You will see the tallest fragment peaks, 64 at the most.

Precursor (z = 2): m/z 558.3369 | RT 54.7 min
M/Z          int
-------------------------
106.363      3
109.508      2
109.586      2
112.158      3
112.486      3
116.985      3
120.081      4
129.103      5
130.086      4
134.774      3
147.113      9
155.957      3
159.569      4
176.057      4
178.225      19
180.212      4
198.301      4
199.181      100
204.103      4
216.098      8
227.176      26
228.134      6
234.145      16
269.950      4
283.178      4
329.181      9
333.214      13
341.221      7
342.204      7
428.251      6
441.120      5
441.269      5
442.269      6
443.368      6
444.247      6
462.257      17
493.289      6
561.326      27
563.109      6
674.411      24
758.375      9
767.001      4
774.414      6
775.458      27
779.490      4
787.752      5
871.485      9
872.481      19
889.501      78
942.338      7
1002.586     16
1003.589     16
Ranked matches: {"LLNTLVEVSK": "99%"}
Mods: none | Calculated monoisotopic mass: 1114.6598 Da | Precursor mass error: -0.5 ppm | Matched intensity: 78% | Cleavages seen: 9 of 9 | Protein: Erythrocyte membrane-associated antigen, putative (PBANKA_0801200, A0A509AI48) | Location: 1109-1118 | Precursor neutral mass: 1114.659 Da | Stretches of unproven order: none
Peak identities: 129.103 = y1-H2O, 130.086 = y1-NH3, 147.113 = y1, 199.181 = a2, 216.098 = NT internal, 227.176 = b2, 228.134 = LN internal, 234.145 = y2, 329.181 = LNT internal, 333.214 = y3, 341.221 = b3, 342.204 = LVE internal, 428.251 = NTLV internal, 441.269 = LVEV internal, 442.269 = b4, 444.247 = y4-H2O, 462.257 = y4, 561.326 = y5, 674.411 = y6, 775.458 = y7, 871.485 = y8-H2O, 872.481 = y8-NH3, 889.501 = y8, 1002.586 = y9, 1003.589 = y9 M+1

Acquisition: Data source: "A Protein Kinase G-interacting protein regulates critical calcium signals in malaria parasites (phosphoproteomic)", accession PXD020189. Organism(s): Plasmodium berghei ANKA. The study examines how the cGMP-dependent protein kinase PKG controls calcium signals in malaria parasites through its partner protein ICM1. Phosphoproteomic analysis in Plasmodium berghei gametocytes maps a densely phosphorylated ICM1 region whose phosphorylation depends on PKG activity. The sample: strain: ANKA. Proteolysis was carried out with trypsin. The mass spectrometer used for acquisition was Orbitrap Fusion Lumos.